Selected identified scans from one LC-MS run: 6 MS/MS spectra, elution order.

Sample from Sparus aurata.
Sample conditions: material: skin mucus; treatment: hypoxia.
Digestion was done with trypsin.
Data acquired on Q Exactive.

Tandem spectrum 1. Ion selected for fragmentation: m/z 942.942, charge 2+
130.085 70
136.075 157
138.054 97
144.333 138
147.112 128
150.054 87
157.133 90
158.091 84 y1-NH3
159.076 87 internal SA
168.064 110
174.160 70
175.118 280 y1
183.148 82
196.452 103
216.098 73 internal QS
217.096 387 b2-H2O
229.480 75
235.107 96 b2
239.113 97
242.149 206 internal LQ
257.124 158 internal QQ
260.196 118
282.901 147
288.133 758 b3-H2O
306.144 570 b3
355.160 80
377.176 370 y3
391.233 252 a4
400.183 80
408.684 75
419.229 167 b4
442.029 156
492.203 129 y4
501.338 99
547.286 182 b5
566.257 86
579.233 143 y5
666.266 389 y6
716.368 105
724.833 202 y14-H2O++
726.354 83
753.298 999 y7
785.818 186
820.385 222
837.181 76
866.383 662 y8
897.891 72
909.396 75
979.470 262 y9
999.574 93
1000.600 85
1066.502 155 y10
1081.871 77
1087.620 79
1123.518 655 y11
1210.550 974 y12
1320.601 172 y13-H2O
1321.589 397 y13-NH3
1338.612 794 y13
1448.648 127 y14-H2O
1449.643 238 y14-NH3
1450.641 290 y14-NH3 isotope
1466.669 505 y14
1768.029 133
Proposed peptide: FSALQQSGSLLSSSDSDR
Match confidence: fairly high, 90%
Source protein: Eukaryotic translation initiation factor 4 gamma, 1a (EIF4G1, A0A671UT41)
Location: 1273-1290

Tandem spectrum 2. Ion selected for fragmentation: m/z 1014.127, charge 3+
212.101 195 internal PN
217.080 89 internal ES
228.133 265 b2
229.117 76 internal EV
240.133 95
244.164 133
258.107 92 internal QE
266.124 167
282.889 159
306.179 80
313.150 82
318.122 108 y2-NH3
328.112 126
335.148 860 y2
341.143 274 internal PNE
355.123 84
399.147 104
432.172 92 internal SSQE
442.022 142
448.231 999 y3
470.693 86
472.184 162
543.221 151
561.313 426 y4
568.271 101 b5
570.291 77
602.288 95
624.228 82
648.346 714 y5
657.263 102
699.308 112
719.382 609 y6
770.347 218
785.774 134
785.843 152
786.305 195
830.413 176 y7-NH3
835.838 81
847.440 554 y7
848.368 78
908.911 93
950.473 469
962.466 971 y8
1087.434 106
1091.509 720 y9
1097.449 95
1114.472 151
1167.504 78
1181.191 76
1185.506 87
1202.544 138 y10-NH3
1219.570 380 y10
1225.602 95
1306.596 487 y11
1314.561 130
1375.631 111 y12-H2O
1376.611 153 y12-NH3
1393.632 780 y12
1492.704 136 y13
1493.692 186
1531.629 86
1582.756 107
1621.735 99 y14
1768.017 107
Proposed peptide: NLPNEM[Oxidation]ANETAESEVSSQEDQASIIC[Carbamidomethyl]R at M+2
Match confidence: fairly high, 85%
Close rivals: NLPNEM[Oxidation]AN[Deamidated]ETAESEVSSQEDQASIIC[Carbamidomethyl]R at M+1 [very low, 5%]
Source protein: Crystallin beta-gamma domain containing 1a (crybg1a, A0A671W128)

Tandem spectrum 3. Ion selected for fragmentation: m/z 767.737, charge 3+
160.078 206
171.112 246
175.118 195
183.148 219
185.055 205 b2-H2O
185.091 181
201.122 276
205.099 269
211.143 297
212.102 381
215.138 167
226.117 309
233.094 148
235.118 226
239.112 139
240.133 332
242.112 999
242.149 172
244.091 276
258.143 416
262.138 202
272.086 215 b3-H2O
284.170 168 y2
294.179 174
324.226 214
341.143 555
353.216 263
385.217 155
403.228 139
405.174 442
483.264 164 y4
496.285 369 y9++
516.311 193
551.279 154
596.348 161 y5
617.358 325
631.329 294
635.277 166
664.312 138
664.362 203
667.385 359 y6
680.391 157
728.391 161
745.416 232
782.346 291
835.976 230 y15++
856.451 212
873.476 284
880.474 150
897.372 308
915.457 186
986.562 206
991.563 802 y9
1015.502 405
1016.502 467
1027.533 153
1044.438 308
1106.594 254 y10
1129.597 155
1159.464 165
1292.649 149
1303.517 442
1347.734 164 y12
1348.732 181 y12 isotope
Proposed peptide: DSSPNEPIILQDPQVALAQHK at M+1
Match confidence: fairly high, 90%
Source protein: Ankyrin repeat and KH domain containing 1 (ANKHD1, A0A671UQ83)
Location: 1443-1463

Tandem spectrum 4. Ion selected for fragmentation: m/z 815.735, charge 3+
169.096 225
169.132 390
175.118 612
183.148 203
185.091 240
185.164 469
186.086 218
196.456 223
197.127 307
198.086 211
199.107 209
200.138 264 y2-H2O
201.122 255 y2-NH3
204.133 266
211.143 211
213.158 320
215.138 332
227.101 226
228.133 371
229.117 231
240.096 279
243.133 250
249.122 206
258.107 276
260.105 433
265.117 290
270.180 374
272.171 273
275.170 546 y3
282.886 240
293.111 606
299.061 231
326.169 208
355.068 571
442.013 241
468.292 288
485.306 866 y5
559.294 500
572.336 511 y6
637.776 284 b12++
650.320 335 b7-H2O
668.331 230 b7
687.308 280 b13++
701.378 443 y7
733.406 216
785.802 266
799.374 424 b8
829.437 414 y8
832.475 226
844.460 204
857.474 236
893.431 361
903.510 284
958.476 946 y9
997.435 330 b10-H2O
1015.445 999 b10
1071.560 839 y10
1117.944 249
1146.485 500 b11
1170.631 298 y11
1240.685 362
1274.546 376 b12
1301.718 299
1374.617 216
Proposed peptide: SAVSHSVMSEMQVIEQESPIGAK at M+1
Match confidence: high, 99%
Source protein: ADP-ribosylation factor GTPase-activating protein 2 (ARFGAP2, A0A671XEL3)
Location: 336-358

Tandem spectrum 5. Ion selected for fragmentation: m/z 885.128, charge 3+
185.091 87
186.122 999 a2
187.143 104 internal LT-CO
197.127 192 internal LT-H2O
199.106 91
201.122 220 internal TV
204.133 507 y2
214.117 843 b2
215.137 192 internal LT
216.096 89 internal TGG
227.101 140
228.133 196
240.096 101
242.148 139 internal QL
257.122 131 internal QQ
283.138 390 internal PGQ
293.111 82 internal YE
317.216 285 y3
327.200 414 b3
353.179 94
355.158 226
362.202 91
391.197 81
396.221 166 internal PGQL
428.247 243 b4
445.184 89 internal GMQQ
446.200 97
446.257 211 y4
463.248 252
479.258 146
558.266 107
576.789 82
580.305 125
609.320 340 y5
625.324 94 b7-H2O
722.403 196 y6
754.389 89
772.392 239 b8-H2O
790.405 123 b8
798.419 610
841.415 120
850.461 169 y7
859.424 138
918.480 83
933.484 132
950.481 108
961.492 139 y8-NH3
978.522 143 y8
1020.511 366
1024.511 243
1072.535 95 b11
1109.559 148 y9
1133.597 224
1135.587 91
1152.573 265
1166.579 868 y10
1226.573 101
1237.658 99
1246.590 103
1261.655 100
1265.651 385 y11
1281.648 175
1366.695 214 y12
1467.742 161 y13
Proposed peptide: NVLTGGTFPGQLTTVGMQQLYELGK at M+1
Match confidence: fairly high, 95%
Source protein: Acid phosphatase 6, lysophosphatidic (ACP6, A0A671W8M9)
Location: 113-137

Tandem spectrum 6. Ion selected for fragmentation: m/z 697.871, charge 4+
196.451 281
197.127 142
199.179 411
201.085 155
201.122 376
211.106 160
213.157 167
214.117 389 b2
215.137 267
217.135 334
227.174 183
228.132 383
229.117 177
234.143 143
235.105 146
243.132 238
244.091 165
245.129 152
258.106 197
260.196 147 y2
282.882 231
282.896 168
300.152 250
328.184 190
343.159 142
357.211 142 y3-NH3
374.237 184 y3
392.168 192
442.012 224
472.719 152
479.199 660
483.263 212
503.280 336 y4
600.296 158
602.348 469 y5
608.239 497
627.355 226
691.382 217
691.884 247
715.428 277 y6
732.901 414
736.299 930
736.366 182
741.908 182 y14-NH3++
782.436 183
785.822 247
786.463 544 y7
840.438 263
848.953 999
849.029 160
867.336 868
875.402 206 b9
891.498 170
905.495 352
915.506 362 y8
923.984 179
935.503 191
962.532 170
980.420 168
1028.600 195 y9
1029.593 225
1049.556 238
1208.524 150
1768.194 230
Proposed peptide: NVSTSTDAVSVVQGSDLVIEAIVENLK at M+1
Match confidence: fairly high, 85%
Close rivals: anything else [very low, 15%]
Source protein: 3-hydroxyacyl-CoA dehydrogenase (HADH, A0A671WSK9)
Location: 94-120